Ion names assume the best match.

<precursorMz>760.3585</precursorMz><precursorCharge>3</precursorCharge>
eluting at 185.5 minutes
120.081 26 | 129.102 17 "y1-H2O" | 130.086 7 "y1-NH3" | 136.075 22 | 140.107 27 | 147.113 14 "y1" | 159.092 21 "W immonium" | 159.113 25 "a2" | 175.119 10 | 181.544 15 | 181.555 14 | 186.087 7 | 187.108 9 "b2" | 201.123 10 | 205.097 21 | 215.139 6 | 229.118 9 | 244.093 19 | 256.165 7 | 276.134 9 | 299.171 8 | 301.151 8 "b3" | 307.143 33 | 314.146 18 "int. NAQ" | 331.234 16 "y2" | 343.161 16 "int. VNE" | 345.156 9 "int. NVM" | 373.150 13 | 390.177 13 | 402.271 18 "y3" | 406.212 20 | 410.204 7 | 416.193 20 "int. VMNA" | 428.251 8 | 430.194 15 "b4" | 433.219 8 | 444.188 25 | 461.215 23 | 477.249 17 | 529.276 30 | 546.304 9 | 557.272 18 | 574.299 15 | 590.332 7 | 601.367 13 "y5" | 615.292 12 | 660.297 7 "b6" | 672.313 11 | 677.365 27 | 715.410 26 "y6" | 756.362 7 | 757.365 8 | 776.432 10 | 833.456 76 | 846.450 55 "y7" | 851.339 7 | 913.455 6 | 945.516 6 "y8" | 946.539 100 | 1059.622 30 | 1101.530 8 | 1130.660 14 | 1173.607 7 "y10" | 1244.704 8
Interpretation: SVNEVMEWMNNVMNAQAK(+56.03)K
Assignment confidence: 0.90
Could also be: none
Mods: propionylation on K18 | Theoretical neutral mass: 2278.0544 Da | Matched intensity: 30% | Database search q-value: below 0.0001 | Species: Homo sapiens

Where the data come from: Species in the dataset: Escherichia coli and Homo sapiens. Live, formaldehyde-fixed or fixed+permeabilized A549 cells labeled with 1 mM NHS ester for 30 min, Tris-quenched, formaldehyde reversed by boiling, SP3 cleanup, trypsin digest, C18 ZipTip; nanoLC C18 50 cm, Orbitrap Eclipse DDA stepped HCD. Conditions of this sample: strain: A549; material: cells; treatment: no fixation; dose: 1 mM labeling reagent; time: 30 min labeling; medium: Ham's F-12K with 10% FBS. Digested with trypsin. Mass spectrometer: Orbitrap Eclipse. Fragmentation method: HCD.